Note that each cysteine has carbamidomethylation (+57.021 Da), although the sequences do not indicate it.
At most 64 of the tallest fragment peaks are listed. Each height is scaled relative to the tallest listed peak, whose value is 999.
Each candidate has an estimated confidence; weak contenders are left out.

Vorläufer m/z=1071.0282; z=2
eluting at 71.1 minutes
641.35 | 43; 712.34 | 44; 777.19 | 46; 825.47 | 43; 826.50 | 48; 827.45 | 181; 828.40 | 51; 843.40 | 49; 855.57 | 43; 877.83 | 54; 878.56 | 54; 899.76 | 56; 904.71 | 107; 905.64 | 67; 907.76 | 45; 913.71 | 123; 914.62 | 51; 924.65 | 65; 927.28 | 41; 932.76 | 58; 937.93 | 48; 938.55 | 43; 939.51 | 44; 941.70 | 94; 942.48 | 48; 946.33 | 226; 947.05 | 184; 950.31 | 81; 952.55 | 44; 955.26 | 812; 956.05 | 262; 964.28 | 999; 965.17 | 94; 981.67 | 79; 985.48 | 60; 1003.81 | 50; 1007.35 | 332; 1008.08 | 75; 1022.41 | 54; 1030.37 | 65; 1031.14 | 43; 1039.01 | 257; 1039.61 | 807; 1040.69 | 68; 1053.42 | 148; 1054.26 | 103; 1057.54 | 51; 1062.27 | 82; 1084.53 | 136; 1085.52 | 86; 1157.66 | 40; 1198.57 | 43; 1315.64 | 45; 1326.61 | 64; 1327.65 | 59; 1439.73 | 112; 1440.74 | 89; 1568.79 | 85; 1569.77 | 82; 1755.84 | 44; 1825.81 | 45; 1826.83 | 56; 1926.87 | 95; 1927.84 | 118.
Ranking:
1. NQELRADGTVNQIEGEATPV, probability 0.99
Calculated mass: 2140.0396 Da; Bond coverage: 12 of 19; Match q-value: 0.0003; Taxon: Homo sapiens; Measured neutral mass: 2140.042 Da; Order not fixed by the main ion series: N1-Q2, E3-R5, G8-T9, G15-A17, P19-V20
Annotation:
mz,ion
1057.54,y10
950.31,y18 2+
641.35,b5
712.34,b6
827.45,b7
985.48,b9
1084.53,b10
1198.57,b11
1326.61,b12
1439.73,b13
1568.79,b14
1825.81,b17
913.71,b17 2+
1926.87,b18
964.28,b18 2+
1062.27,prec-H2O 2+
828.40,b7 isotope
1085.52,b10 isotope
1327.65,b12 isotope
1440.74,b13 isotope
1569.77,b14 isotope
1826.83,b17 isotope
1927.84,b18 isotope

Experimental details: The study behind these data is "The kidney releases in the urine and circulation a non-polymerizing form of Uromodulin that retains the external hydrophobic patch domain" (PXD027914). The sample under study is from Homo sapiens. The sample: method: Orbitrap Fusion Lumos, chymotrypsin digest, CID. The proteins had been digested by chymotrypsin. Fragmentation was carried out by CID. Low-resolution MS/MS; allow 0.5 m/z on fragment masses.